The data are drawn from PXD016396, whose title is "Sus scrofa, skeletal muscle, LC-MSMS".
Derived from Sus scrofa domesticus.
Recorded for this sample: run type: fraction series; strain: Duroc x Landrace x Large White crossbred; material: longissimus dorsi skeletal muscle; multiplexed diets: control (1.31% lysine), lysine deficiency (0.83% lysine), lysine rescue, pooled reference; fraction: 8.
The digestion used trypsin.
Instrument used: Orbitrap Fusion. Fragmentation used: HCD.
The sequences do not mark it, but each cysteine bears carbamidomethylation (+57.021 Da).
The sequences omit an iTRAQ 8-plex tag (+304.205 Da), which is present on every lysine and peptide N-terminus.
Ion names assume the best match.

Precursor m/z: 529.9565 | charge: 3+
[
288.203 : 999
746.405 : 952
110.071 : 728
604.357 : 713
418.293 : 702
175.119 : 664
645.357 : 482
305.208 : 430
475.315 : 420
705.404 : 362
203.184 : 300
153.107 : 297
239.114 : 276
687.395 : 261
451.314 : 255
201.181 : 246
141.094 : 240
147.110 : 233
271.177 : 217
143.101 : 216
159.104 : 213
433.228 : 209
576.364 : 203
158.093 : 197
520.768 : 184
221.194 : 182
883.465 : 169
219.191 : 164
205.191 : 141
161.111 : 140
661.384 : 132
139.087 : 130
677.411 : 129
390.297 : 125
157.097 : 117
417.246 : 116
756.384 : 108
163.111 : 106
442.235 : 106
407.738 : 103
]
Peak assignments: [(175.119, "y1"), (288.203, "y2"), (417.246, "y3"), (645.357, "y5"), (746.405, "y6"), (883.465, "y7"), (442.235, "y7 2+"), (418.293, "b1"), (475.315, "b2"), (604.357, "b3"), (705.404, "b4"), (158.093, "y1-NH3"), (271.177, "y2-NH3"), (433.228, "y7-H2O 2+"), (687.395, "b4-H2O"), (520.768, "b7-H2O 2+"), (576.364, "a3"), (677.411, "a4"), (239.114, "int(TH)"), (110.071, "immonium H")]
Potential peptides:
- IGETHTDIELR	0.99
Mods: only the fixed ones
Molecular formula: C61[13C]7H114N19[15N]O23
Monoisotopic mass: 1586.8571 Da
Mass error: -5.9 ppm
Share of listed intensity explained: 68%
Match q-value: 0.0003
Measured neutral mass: 1586.848 Da
Order not fixed by the main ion series: D7-I8